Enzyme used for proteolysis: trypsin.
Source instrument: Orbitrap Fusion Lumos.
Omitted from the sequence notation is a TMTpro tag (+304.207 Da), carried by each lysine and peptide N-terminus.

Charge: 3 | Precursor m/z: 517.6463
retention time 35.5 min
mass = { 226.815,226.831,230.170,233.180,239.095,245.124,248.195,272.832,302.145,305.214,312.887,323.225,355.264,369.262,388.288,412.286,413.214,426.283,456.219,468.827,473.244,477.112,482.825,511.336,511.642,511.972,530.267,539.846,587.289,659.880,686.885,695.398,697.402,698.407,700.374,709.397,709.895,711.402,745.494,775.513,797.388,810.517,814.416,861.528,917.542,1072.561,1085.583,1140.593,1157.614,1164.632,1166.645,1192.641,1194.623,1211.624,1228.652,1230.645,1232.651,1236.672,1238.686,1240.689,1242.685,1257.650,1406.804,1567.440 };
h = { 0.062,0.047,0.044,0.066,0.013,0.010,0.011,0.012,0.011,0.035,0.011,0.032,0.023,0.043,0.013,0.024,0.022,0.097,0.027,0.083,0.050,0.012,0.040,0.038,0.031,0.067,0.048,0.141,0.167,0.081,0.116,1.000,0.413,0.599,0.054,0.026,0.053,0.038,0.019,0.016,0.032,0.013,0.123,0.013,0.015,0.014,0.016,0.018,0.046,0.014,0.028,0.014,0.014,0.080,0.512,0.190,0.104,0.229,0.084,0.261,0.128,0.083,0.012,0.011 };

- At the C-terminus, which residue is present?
  R, that is, arginine.

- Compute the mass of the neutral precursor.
  The m/z less the proton mass (1.00728), all multiplied by 3, is 1549.917 Da.

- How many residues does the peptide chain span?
  10 residues long.

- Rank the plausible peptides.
  1. KNIGGPGGSR - confident, 99%

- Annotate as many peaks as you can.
  245.124 -> y2-NH3; 302.145 -> y3-NH3; 305.214 -> tag ion; 369.262 -> b1++; 426.283 -> b2++; 456.219 -> y5-NH3; 473.244 -> y5; 482.825 -> b3++; 511.336 -> b4++; 511.642 -> prec-H2O+++; 511.972 -> prec-NH3+++; 530.267 -> y6; 539.846 -> b5++; 587.289 -> y7; 700.374 -> y8; 797.388 -> y9-NH3; 814.416 -> y9

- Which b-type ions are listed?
  b1, b2, b3, b4 and b5.